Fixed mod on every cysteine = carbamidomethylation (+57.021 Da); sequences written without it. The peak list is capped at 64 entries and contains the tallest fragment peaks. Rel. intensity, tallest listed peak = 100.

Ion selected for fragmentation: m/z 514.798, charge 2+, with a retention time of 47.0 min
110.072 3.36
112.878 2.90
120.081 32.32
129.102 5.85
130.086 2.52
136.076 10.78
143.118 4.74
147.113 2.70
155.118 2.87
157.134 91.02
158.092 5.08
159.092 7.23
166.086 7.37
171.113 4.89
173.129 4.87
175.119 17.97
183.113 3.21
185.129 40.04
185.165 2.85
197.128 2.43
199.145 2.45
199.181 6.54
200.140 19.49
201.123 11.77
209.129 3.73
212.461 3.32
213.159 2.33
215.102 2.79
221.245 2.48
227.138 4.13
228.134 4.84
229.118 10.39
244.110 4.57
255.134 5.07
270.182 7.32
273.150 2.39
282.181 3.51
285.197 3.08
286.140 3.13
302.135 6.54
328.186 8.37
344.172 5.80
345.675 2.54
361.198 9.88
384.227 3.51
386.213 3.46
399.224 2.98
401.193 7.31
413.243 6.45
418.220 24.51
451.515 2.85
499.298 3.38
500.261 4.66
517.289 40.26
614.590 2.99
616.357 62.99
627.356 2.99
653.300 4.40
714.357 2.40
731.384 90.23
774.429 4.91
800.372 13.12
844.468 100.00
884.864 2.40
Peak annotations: [(175.12, "y1 +R"), (361.20, "y2 +W"), (418.22, "y3 +G"), (517.29, "y4 +V"), (616.36, "y5 +V"), (731.38, "y6 +D"), (844.47, "y7 +I"), (185.13, "b2 +AI"), (413.24, "b4 +ID"), (158.09, "y1-17"), (344.17, "y2-17"), (401.19, "y3-17"), (500.26, "y4-17"), (714.36, "y6-17"), (157.13, "a2"), (199.15, "internal-VV"), (201.12, "internal-ID-28"), (215.10, "internal-DV"), (229.12, "internal-ID"), (244.11, "internal-GW"), (328.19, "internal-IDV"), (159.09, "Imm-W")]
First choice: AIIDVVGWR
Estimated probability: 99%
Modifications: none
Formula: C48H77N13O12
Calculated monoisotopic mass: 1027.5815 Da
Explained intensity: 72%
Bonds covered: 7 of 8
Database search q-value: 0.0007
Protein's organism: Saccharomyces cerevisiae
Observed mass: 1027.581 Da
Specificity: one end was not made by the enzyme

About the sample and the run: The material is from Saccharomyces cerevisiae. Recorded for this sample: material: affinity-purified protein complexes from cell lysate; medium: YPD rich medium; time: grown to OD600 1.0; extract: anti-FLAG or IgG bead affinity purification, on-bead trypsin digest. Digestion enzyme: trypsin. Instrument: Q Exactive HF, HCD.